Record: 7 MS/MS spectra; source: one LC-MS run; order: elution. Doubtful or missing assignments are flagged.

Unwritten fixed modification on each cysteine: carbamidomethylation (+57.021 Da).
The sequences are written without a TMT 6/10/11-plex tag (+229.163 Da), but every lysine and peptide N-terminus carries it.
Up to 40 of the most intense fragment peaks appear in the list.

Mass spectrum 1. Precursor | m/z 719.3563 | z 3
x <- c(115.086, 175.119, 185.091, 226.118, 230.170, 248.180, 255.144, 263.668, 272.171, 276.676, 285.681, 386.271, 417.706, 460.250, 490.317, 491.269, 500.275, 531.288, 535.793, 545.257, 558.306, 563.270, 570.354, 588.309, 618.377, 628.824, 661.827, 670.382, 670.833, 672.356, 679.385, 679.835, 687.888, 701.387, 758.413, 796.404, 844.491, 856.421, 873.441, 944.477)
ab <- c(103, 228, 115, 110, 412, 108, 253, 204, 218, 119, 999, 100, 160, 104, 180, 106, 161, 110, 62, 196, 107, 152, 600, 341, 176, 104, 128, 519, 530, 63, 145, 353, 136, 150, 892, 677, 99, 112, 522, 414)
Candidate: RTT(+79.97)PSSTTAADGLGATSPR, probability 0.85; alternatively RT(+79.97)TPSSTTAADGLGATSPR, probability 0.10
These differ only in where the modification sits.
Mass error: -0.1 ppm; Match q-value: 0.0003; From protein: Uncharacterized protein (CHLRE_12g555378v5, A0A2K3D742)
Assigned peaks for the first candidate: [(175.119, "y1"), (185.091, "int(PS)"), (230.170, "cleaved tag"), (255.144, "y2-NH3"), (272.171, "y2"), (285.681, "b3-H3PO4²⁺"), (386.271, "b1"), (417.706, "b5-H2O²⁺"), (460.250, "y4"), (531.288, "y5"), (545.257, "int(PSSTTA)"), (570.354, "b3-H3PO4"), (588.309, "y6"), (701.387, "y7"), (758.413, "y8"), (856.421, "y9-NH3"), (873.441, "y9"), (944.477, "y10")]

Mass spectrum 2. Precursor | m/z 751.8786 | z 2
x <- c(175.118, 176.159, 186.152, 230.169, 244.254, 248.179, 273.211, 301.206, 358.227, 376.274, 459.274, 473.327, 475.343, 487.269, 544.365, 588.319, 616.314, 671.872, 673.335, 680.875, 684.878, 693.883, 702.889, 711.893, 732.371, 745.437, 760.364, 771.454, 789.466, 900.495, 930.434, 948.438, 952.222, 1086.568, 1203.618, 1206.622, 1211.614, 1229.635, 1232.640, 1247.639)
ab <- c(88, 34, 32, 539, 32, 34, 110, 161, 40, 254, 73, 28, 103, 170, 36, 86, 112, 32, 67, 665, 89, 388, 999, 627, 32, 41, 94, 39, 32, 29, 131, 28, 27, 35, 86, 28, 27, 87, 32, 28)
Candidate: AGEEGSTS(+79.97)VK, probability 0.85; alternatively AGEEGST(+79.97)SVK, probability 0.15
These differ only in where the modification sits.
Mass error: -0.3 ppm; From protein: Uncharacterized protein (CHLRE_10g450450v5, A0A2K3DB52)
Assigned peaks for the first candidate: [(230.169, "cleaved tag"), (273.211, "a1"), (301.206, "b1"), (358.227, "b2"), (376.274, "y1"), (459.274, "a3"), (475.343, "y2"), (487.269, "b3"), (544.365, "y3-H3PO4"), (588.319, "a4"), (616.314, "b4"), (673.335, "b5"), (702.889, "precursor-H3PO4²⁺"), (732.371, "a6"), (760.364, "b6"), (789.466, "y6-H3PO4"), (930.434, "b8-H3PO4")]

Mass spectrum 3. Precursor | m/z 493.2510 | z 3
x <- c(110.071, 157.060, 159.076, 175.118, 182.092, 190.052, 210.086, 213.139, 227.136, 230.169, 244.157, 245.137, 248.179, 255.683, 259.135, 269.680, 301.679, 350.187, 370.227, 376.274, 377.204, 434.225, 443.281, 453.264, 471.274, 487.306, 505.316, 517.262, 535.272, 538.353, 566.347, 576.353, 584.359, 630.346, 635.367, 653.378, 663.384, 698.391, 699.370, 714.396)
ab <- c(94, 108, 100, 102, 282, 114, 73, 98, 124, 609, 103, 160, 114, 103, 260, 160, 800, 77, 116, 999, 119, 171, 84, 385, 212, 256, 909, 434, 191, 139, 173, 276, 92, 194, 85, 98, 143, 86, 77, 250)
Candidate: M(+15.99)GT(+79.97)LSSAEK, probability 0.60; alternatively M(+15.99)GTLS(+79.97)SAEK, probability 0.35
These differ only in where the modification sits.
From protein: Outer dynein arm protein 1 (ODA1, A8JF70)
Assigned peaks for the first candidate: [(159.076, "int(SA)"), (230.169, "cleaved tag"), (244.157, "y2-H2O²⁺"), (370.227, "b2-CH4SO"), (376.274, "y1"), (377.204, "b1"), (434.225, "b2"), (487.306, "y2-H2O"), (505.316, "y2"), (517.262, "b3-H3PO4"), (576.353, "y3"), (630.346, "b4-H3PO4"), (663.384, "y4")]

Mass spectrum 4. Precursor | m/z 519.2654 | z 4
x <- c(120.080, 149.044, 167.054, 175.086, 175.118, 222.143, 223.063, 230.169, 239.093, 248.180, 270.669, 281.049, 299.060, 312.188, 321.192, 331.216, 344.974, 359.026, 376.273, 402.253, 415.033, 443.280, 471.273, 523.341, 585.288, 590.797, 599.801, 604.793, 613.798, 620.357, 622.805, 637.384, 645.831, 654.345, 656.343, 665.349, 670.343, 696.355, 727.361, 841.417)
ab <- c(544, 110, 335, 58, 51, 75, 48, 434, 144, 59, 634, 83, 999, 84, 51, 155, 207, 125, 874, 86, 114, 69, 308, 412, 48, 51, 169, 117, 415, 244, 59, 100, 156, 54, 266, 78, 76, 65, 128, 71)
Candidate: TAS(+79.97)PTGDRDGGLNFK, probability 0.95
Mass error: +1.3 ppm; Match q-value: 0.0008; From protein: Cilia-and flagella-associated protein 96 (CHLRE_03g146127v5, A8J2Y0)
Assigned peaks: [(120.080, "imm F"), (230.169, "cleaved tag"), (331.216, "b1"), (376.273, "y1"), (402.253, "b2"), (471.273, "b3-H3PO4"), (523.341, "y2"), (585.288, "b10-H3PO4²⁺"), (613.798, "b11-H3PO4²⁺"), (620.357, "y3-NH3"), (637.384, "y3"), (645.831, "y10-NH3²⁺"), (654.345, "y10²⁺"), (670.343, "b12-H3PO4²⁺"), (696.355, "y11-NH3²⁺"), (727.361, "b13-H3PO4²⁺"), (841.417, "b7-H3PO4")]

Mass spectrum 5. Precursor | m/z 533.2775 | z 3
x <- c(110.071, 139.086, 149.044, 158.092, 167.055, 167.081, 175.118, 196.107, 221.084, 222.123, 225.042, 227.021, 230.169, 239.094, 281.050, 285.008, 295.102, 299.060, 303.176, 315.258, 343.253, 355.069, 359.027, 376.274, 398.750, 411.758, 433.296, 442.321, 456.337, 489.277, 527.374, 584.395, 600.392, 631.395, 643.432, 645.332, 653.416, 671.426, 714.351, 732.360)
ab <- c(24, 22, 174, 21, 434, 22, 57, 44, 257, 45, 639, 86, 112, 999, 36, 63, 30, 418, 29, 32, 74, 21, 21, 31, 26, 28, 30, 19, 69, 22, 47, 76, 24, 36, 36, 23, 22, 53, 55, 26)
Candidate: LLAGSPSSS(+79.97)SVAGR, probability 0.40; alternatively LLAGSPSS(+79.97)SSVAGR, probability 0.30; alternatively LLAGSPS(+79.97)SSSVAGR, probability 0.15
These differ only in where the modification sits.
Assigned peaks for the first candidate: [(158.092, "y1-NH3"), (175.118, "y1"), (230.169, "cleaved tag"), (303.176, "y3"), (315.258, "a1"), (343.253, "b1"), (456.337, "b2"), (489.277, "y5"), (527.374, "b3"), (584.395, "b4"), (643.432, "a5"), (645.332, "y7-H3PO4"), (653.416, "b5-H2O"), (671.426, "b5"), (732.360, "y8-H3PO4")]

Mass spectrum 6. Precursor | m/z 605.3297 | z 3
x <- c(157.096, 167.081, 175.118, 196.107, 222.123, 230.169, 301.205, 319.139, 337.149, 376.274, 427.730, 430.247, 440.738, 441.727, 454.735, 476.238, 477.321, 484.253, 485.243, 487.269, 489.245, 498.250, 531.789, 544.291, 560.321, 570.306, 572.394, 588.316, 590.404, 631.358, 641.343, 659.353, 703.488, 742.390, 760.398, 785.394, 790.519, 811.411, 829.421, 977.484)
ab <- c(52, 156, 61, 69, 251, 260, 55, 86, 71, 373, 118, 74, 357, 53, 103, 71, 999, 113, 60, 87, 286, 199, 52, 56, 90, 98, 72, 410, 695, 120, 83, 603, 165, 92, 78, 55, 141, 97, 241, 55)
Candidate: AEGTATS(+79.97)PSLLTK, probability 0.98
Mass error: +1.8 ppm; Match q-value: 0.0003; From protein: Ion transport domain-containing protein (CHLRE_02g112200v5, A0A2K3E314)
Assigned peaks: [(230.169, "cleaved tag"), (301.205, "b1"), (376.274, "y1"), (430.247, "b2"), (477.321, "y2"), (487.269, "b3"), (560.321, "a4"), (570.306, "b4-H2O"), (572.394, "y3-H2O"), (588.316, "b4"), (590.404, "y3"), (631.358, "a5"), (641.343, "b5-H2O"), (659.353, "b5"), (703.488, "y4"), (742.390, "b6-H2O"), (760.398, "b6"), (790.519, "y5"), (829.421, "b7-H3PO4")]

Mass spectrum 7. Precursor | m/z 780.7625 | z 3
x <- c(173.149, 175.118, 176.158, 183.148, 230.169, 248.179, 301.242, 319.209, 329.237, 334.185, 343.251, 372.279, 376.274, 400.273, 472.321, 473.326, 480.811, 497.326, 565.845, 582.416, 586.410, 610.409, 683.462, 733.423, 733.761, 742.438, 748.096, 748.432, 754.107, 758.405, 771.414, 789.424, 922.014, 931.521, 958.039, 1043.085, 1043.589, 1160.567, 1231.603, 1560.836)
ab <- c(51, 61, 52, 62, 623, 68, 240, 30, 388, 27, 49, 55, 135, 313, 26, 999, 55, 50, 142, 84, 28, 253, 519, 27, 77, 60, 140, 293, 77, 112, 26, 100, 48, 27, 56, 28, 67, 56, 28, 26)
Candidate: VAPLPPRTS(+79.97)GAGEDPLPK, probability 0.70; alternatively VAPLPPRT(+79.97)SGAGEDPLPK, probability 0.25
These differ only in where the modification sits.
From protein: WW domain-containing protein (CHLRE_10g421950v5, A0A2K3D995)
Assigned peaks for the first candidate: [(230.169, "cleaved tag"), (301.242, "a1"), (329.237, "b1"), (372.279, "a2"), (376.274, "y1"), (400.273, "b2"), (473.326, "y2"), (480.811, "b7²⁺"), (497.326, "b3"), (565.845, "b9-H3PO4²⁺"), (582.416, "a4"), (586.410, "y3"), (610.409, "b4"), (683.462, "y4"), (748.096, "precursor-H3PO4³⁺"), (748.432, "precursor-H3PO4³⁺ 13C"), (922.014, "y16-H3PO4²⁺")]

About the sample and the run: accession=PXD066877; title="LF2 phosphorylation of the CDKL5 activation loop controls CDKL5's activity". The sample is from Chlamydomonas reinhardtii. Recorded for this sample: method: TMT 6-plex, Q Exactive Plus. Digested with trypsin. The method of fragmentation was HCD.